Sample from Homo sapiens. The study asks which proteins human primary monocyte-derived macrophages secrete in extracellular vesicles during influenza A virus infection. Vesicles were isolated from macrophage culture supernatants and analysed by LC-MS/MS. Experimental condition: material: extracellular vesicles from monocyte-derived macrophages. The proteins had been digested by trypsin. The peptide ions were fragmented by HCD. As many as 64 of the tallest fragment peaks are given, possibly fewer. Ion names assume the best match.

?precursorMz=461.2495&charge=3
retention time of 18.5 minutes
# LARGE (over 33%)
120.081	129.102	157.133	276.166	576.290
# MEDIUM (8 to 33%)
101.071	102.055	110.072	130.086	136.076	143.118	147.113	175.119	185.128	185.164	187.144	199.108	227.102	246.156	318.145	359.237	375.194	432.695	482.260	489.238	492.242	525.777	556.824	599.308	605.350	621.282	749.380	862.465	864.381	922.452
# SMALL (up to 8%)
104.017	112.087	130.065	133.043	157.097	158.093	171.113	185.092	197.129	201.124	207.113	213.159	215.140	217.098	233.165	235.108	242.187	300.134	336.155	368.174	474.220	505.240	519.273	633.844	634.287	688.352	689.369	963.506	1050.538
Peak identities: 102.055 -> Imm-E | 112.087 -> Imm-R-NH3 | 120.081 -> Imm-F | 157.133 -> a2 | 158.093 -> y1-NH3 | 175.119 -> y1 | 185.128 -> b2 | 187.144 -> internal TL-CO | 197.129 -> internal TL-H2O | 207.113 -> internal FS-CO | 215.140 -> internal TL | 217.098 -> internal FS-H2O | 235.108 -> internal FS | 242.187 -> internal LK | 276.166 -> y2 | 318.145 -> internal FST-H2O | 336.155 -> internal FST | 375.194 -> y6(2+) | 474.220 -> internal KETD | 482.260 -> y8(2+) | 492.242 -> y4 | 525.777 -> y9(2+) | 599.308 -> y10(2+) | 621.282 -> y5 | 749.380 -> y6 | 862.465 -> y7 | 963.506 -> y8 | 1050.538 -> y9
Proposed sequence: ALFSTLKETDTR (confidence 99%)
Molecular formula: C60H100N16O21
Error: +1.3 ppm
Bonds covered: 9 of 11
Protein match: Tumor necrosis factor alpha-induced protein 3 (TNFAIP3, P21580)
Position in protein: 125-136
Precursor neutral mass: 1380.727 Da
Order not shown by the fragments: A1-L2, T9-D10